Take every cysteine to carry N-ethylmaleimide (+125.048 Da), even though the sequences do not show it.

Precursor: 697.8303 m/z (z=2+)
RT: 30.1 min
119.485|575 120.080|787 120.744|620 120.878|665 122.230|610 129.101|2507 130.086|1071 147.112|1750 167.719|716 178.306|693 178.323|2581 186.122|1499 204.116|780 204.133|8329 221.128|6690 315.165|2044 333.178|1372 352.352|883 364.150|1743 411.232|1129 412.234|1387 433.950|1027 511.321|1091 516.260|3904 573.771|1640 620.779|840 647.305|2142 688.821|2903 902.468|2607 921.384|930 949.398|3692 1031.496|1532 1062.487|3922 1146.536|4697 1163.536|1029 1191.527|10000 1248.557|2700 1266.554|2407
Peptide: TFDEGRNELEGK, probability 99%
Modifications: none; Monoisotopic mass: 1393.6474 Da; Mass error: -0.9 ppm; Bond coverage: 8 of 11; Residues whose order the peaks leave open: G5-E8
Interpreted peaks:
  120.080 imm. F
  129.101 y1-H2O
  130.086 y1-NH3
  147.112 y1
  186.122 y2-H2O
  204.133 y2
  221.128 a2
  315.165 y3-H2O
  333.178 y3
  364.150 b3
  516.260 y9²⁺
  573.771 y10²⁺
  647.305 y11²⁺
  688.821 p-H2O²⁺
  902.468 y8
  949.398 b8
  1031.496 y9
  1062.487 b9
  1146.536 y10
  1163.536 a10
  1191.527 b10
  1248.557 b11

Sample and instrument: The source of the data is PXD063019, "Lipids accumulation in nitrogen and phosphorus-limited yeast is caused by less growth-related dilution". The study covers Yarrowia lipolytica and Rhodotorula toruloides. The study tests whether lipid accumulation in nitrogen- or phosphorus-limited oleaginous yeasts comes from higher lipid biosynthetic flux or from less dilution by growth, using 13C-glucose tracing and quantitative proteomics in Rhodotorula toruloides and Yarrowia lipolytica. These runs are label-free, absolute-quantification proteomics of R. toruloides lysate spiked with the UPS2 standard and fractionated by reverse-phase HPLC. Sample conditions: strain: IFO0880; material: cells; method: label-free data-dependent acquisition, Orbitrap Fusion Lumos. Digestion: trypsin. Ion dissociation was performed by HCD.